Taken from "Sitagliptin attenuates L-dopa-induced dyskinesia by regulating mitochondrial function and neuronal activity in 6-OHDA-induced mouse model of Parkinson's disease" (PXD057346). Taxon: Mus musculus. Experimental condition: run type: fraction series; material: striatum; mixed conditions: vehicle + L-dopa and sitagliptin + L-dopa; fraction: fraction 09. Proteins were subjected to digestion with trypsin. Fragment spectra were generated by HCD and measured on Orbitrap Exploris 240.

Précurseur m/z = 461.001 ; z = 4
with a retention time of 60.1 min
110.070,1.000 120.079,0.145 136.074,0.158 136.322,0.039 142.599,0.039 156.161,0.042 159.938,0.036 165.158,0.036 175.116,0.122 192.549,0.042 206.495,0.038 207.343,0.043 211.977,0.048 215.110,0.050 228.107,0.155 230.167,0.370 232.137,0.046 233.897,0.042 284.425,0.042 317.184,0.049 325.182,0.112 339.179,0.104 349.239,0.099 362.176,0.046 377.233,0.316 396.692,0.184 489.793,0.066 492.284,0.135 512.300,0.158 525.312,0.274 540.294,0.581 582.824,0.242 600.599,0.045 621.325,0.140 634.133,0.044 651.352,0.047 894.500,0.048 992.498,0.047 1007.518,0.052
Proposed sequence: (tmt)-FYHDAK(tmt)EIFGR
Posterior probability: 0.99
Modified residues: a TMT 6/10/11-plex tag on the N-terminus and a TMT 6/10/11-plex tag on K6 | Molecular formula: C81[13C]8H131N19[15N]2O21 | Matched intensity: 81% | Bonds covered: 9 of 10 | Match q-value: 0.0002
Annotated peaks:
110.070: immonium H
120.079: immonium F
136.074: immonium Y
175.116: y1
215.110: y2-NH3
230.167: whole tag
232.137: y2
339.179: b3(2+)
349.239: a1
362.176: y3-NH3
377.233: b1
396.692: b4(2+)
489.793: y6(2+)
492.284: y4
512.300: a2
525.312: y7(2+)
540.294: b2
582.824: y8(2+)
621.325: y5
651.352: y9(2+)